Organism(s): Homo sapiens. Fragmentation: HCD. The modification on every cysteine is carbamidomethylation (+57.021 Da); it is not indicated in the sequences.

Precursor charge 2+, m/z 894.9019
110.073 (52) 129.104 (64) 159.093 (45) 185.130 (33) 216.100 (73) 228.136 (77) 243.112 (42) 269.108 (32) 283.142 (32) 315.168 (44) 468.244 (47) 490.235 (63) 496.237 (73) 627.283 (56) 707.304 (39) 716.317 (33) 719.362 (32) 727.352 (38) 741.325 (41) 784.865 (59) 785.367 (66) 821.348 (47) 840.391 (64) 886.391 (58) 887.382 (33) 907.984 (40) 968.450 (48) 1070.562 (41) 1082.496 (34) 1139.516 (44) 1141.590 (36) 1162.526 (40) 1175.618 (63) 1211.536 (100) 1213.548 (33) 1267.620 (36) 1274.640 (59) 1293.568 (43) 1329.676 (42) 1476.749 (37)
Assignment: LNMHMNVQNGKWDSD
Confidence: high
Mass error: +9.7 ppm; Bonds covered: 11 of 14; From protein: Amyloid-beta precursor protein (APP, P05067); Position in protein: 41-55; Measured neutral mass: 1787.789 Da; Order not fixed by the main ion series: L1-N2, M3-H4, S14-D15
Fragment annotation: 110.073: imm H, 159.093: imm W, 228.136: b2, 243.112: internal QN, 269.108: internal MH, 468.244: a4, 496.237: b4, 627.283: b5, 707.304: y6, 727.352: b12++, 741.325: b6, 784.865: b13++, 785.367: b13++ isotope, 821.348: y7, 840.391: b7, 886.391: precursor-NH3++, 968.450: b8, 1082.496: b9, 1139.516: b10, 1162.526: y10, 1267.620: b11, 1293.568: y11